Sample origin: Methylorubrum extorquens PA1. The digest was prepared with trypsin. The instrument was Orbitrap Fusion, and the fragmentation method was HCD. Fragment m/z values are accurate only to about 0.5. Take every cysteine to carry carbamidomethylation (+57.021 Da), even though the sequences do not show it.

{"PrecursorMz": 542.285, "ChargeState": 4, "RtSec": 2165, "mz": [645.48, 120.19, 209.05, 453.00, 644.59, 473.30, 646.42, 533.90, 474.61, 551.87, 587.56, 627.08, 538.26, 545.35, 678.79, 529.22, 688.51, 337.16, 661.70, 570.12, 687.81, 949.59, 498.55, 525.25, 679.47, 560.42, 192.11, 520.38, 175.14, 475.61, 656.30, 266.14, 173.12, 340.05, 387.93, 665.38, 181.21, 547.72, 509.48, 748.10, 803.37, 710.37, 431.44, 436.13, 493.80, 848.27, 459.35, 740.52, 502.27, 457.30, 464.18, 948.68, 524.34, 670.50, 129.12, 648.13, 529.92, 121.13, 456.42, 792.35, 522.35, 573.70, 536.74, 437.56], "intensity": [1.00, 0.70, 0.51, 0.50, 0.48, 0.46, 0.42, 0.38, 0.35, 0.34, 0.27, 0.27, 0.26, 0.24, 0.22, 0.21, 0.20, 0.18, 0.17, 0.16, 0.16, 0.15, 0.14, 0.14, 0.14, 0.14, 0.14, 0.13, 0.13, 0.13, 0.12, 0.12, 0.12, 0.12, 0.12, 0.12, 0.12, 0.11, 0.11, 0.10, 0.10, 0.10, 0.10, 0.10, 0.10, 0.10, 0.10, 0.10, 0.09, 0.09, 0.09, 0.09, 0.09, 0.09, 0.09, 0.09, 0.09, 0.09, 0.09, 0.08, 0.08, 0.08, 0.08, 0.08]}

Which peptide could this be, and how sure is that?
AHGAVGGRLEPGANSFTAAQVR
Reliability: confident, 99%
Close rivals: none close

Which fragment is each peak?
120.19 (F immonium); 175.14 (y1); 209.05 (b2); 266.14 (b3); 337.16 (b4); 436.13 (b5); 473.30 (y4); 474.61 (b10++); 551.87 (b12++); 587.56 (b13++); 644.59 (b14++); 645.48 (y6); 646.42 (y6 iso1); 687.81 (b15++); 792.35 (y7); 948.68 (b10)

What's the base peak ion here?
What appears at m/z 645.48 is y6, namely the last 6 residues (TAAQVR), charge 1+.

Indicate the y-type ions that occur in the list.
y1, y4, y6 and y7.

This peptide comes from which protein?
PepSY domain-containing protein (TK0001_5401, A0A2N9AXC7), residues 35 to 56 (shared; other genes: 1).